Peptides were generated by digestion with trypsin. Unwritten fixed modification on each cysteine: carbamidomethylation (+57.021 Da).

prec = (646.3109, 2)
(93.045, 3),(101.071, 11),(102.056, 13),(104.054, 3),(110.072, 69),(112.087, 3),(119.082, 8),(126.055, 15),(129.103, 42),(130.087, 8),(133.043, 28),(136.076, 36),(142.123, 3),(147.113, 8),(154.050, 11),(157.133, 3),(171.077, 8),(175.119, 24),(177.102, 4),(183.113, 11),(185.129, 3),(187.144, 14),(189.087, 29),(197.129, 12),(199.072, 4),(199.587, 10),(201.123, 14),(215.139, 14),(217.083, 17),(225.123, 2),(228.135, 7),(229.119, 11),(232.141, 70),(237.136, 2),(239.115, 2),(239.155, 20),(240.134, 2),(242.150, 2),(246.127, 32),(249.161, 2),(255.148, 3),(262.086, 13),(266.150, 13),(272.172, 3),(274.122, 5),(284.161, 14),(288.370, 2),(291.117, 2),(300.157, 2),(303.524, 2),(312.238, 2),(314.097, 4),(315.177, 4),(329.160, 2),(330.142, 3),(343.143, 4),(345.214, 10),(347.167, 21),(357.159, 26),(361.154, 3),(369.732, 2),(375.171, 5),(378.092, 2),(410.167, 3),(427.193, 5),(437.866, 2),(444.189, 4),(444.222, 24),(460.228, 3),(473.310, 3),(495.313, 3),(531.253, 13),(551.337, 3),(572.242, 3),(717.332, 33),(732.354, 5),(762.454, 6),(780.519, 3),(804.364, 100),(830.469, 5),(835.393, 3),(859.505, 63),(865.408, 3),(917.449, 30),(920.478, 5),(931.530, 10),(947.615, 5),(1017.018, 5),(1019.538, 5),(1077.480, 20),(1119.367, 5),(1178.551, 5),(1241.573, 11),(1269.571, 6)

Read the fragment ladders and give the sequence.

Precursor (2+) at m/z 646.3109: neutral mass 1290.607 Da.

The y ladder begins at 19.018 (water plus a proton) and is read from the C-terminus:
y1 175.119: +156.101 = R
y2 232.141: +57.022 = G
y3 347.167: +115.026 = perhaps D
y4 444.222: +97.055 = P
y5 531.253: +87.031 = S
y6 717.332: +186.079 = W
y7 804.364: +87.032 = S
y8 917.449: +113.085 = L/I
y9 1077.480: +160.031 = C(+57.02)
Interval from the last y ion to the full peptide (MH+): 214.13 = perhaps L/I + T (order unknown)

The b-ion series, read from the N-terminus, with a start of 1.007 (one proton):
b2 215.139: +214.132 = perhaps L/I + T (order unknown)
b3 375.171: +160.032 = C(+57.02)

So far the sequence reads <214.132>CLSWSP<115.026>GR, with masses in place of the unread parts. L stands for leucine or isoleucine, which have the same mass.

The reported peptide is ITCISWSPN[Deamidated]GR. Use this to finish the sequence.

- IT: calculated 214.132, observed 214.132
- N[Deamidated]: calculated 115.027, observed 115.026
The whole peptide comes to 1290.603 Da, against 1290.607 measured.

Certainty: confident
Peak assignments: 175.119 y1; 232.141 y2; 347.167 y3; 444.222 y4; 531.253 y5; 717.332 y6; 804.364 y7; 917.449 y8; 1077.480 y9; 215.139 b2; 375.171 b3; 329.160 y3-H2O; 330.142 y3-NH3; 427.193 y4-NH3; 197.129 b2-H2O; 357.159 b3-H2O; 187.144 a2; 343.143 internal CIS-H2O; 361.154 internal CIS; 112.087 imm R-NH3; 133.043 imm C(cam)